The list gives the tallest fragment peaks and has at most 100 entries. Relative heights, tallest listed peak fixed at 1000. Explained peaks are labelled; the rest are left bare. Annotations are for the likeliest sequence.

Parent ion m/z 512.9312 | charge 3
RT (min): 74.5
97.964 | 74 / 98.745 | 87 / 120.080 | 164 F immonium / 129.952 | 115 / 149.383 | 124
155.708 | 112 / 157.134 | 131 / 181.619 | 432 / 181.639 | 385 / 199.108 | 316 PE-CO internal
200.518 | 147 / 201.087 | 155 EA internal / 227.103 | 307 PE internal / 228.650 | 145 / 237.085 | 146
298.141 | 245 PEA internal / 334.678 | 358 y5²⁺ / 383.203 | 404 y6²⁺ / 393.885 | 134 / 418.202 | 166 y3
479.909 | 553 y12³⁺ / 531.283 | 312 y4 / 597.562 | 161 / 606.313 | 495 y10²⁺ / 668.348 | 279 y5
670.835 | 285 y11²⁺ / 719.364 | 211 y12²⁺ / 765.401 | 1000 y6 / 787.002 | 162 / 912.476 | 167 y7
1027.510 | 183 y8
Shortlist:
* VPEALDFPHLNER	99%
Mods: none; Molecular formula: C69H105N19O21; Precursor error: -1.0 ppm; Backbone bonds with an ion: 9 of 12; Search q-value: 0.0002; Precursor neutral mass: 1535.772 Da

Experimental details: Species of origin: Arabidopsis thaliana. Sample conditions: genotype: DCS3 overexpression (HA tag); treatment: immunoprecipitation bait DCS3 (HA tag). The peptides come from proteins digested with trypsin. How were the spectra acquired? On Orbitrap Fusion, using HCD.